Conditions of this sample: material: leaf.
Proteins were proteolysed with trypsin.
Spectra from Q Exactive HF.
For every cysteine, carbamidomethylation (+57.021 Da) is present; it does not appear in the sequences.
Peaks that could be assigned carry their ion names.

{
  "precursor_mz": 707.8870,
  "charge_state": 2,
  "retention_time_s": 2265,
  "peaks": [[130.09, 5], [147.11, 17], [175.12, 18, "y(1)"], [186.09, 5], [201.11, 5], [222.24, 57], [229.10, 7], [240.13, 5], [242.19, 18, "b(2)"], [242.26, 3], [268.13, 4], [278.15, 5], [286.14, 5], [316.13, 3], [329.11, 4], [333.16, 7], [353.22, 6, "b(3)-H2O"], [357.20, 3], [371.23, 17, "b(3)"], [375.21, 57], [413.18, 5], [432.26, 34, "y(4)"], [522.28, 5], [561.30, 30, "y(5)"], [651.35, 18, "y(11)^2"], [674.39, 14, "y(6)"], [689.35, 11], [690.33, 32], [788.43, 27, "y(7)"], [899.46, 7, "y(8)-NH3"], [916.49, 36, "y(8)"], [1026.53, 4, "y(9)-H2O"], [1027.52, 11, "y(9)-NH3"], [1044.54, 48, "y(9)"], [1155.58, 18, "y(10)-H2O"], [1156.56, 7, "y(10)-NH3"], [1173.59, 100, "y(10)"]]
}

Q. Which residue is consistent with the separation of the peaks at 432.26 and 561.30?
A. Here the gap is 129.04, a match for glutamate (E) with its residue mass of 129.04.

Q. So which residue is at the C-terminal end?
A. Arginine, R.

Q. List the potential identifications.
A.
- LKEQQNIEGSLR	almost certain

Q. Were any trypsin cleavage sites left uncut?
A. 1 in total, after K2.